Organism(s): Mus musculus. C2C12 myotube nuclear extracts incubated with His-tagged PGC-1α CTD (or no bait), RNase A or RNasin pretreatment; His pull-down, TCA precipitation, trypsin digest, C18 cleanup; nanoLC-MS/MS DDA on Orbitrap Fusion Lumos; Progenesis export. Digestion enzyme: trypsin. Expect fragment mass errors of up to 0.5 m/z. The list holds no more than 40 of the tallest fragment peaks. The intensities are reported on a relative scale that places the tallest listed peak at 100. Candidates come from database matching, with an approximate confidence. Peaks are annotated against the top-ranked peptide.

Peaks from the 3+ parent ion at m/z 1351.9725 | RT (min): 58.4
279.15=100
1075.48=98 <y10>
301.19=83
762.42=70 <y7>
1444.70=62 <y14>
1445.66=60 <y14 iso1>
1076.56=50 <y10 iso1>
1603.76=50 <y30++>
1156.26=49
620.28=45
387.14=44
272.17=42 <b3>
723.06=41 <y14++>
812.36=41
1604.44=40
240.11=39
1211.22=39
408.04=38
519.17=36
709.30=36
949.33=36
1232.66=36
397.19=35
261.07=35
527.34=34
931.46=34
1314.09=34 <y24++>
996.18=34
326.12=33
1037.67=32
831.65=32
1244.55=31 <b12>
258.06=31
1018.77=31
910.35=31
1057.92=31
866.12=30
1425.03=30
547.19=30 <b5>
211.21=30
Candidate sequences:
  AAEQM[Oxidation]STLPIDAPSPLENLEQKETPGSQPSEPC[Carbamidomethyl]SGVSR (confidence 60%)
Precursor neutral mass: 4052.896 Da